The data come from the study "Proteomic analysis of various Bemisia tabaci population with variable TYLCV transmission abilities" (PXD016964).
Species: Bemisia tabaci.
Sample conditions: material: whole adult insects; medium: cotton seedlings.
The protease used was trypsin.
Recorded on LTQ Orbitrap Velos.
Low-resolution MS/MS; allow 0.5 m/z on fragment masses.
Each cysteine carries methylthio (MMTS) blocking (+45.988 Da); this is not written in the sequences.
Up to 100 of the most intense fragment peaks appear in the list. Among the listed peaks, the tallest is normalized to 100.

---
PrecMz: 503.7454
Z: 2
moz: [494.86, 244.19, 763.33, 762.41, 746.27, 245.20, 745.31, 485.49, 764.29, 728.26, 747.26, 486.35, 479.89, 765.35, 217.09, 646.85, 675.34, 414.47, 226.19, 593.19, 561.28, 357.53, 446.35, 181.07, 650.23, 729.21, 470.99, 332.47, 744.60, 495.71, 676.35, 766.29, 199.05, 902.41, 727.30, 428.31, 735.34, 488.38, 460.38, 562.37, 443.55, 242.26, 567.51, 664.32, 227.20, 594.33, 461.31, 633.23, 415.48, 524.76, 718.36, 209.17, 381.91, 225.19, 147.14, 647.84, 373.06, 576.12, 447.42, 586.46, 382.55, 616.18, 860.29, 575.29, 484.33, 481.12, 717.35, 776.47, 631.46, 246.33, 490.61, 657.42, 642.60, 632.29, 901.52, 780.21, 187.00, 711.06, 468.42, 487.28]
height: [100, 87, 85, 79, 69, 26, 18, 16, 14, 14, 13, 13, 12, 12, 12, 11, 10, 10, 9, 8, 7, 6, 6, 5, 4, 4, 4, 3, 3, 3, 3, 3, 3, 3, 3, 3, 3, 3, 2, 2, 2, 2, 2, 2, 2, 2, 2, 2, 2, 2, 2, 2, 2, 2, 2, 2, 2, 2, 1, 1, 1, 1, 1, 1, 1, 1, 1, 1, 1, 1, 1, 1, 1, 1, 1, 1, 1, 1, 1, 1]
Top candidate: DESNFGIPK
Confidence: near certain
Modifications: none; Chemical formula: C44H67N11O16; Calculated mass: 1005.4767 Da; Matched intensity: 73%
Matched peaks: a2 217.09 | y2-H2O 226.19 | y2 244.19 | y4 414.47 | y4 iso1 415.48 | y8²⁺ 446.35 | p-H2O²⁺ 494.86 | y5 561.28 | y5 iso1 562.37 | b5 593.19 | b5 iso1 594.33 | b6 650.23 | y6 675.34 | y6 iso1 676.35 | a7 735.34 | b7-H2O 745.31 | b7-NH3 746.27 | b7-NH3 iso1 747.26 | y7 762.41 | b7 763.33 | b7 iso1 764.29